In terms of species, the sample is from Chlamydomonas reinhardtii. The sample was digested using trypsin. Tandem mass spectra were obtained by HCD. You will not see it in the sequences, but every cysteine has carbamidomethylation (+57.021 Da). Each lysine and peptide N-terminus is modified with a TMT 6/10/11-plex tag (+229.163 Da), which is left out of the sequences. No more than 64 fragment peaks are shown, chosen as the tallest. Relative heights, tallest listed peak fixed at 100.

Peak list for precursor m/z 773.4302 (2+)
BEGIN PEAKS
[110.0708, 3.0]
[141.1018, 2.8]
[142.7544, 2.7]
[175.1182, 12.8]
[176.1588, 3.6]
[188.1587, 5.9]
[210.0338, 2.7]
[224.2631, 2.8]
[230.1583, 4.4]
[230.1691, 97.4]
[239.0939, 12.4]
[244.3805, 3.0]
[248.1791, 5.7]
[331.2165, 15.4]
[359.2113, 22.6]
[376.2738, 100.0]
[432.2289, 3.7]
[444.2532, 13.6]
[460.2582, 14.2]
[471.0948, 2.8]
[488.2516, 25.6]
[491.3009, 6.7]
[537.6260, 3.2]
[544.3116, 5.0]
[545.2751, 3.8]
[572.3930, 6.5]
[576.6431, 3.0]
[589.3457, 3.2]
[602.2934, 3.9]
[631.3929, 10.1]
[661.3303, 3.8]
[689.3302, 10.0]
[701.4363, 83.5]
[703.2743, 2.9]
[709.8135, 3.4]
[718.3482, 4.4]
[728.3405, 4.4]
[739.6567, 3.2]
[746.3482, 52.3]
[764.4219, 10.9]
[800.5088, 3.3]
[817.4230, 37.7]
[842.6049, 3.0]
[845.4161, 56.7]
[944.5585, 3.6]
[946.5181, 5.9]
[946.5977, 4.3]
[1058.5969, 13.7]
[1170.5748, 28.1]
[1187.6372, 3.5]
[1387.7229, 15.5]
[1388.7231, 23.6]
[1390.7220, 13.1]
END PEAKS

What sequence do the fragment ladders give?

Precursor m/z 773.4302 at 2+ works out to 1544.846 Da neutral mass.

y ions in order from the C-terminus, measured from water plus a proton (19.018):
y1 376.2738: +357.2560 = K(+229.16)
y2 491.3009: +115.0271 = D
y4 701.4363: +210.1354 = maybe L/I + P; order not shown
y5 800.5088: +99.0725 = V
y7 944.5585: +144.0497 = maybe G + S; order not shown
y 1058.5969: +114.0384 = a mass that would fit N, or G + G
y 1187.6372: +129.0403 = E
Final y -> MH+: 358.22 = E with the terminal +229.16

The b ions, taken from the N-terminus, build up from a proton (1.007):
b1 359.2113: +358.2040 = E with the terminal +229.16
b2 488.2516: +129.0403 = E
b3 545.2751: +57.0235 = G
b4 602.2934: +57.0183 = G
b5 689.3302: +87.0368 = S
b6 746.3482: +57.0180 = G
b7 845.4161: +99.0679 = V
b 1170.5748: +325.1587 = an unread stretch
The last b ion falls 357.27 short of MH+ minus water, which corresponds to K(+229.16)

That gives EEGGSGV[210.1354 Da]DK; these steps do not settle the rest.

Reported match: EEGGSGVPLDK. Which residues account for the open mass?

The gap of 210.1354 is PL, calculated 210.137.
Peptide mass: 1544.845 Da (calculated).

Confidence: 99%
Explained peaks: y1 = 376.2738 | y2 = 491.3009 | y4 = 701.4363 | y5 = 800.5088 | y7 = 944.5585 | y9 = 1058.5969 | y10 = 1187.6372 | b1 = 359.2113 | b2 = 488.2516 | b3 = 545.2751 | b4 = 602.2934 | b5 = 689.3302 | b6 = 746.3482 | b7 = 845.4161 | b10 = 1170.5748 | b6-18 = 728.3405 | a1 = 331.2165 | a2 = 460.2582 | a5 = 661.3303 | a6 = 718.3482 | a7 = 817.4230 | precursor-18^2 = 764.4219 | whole tag = 230.1691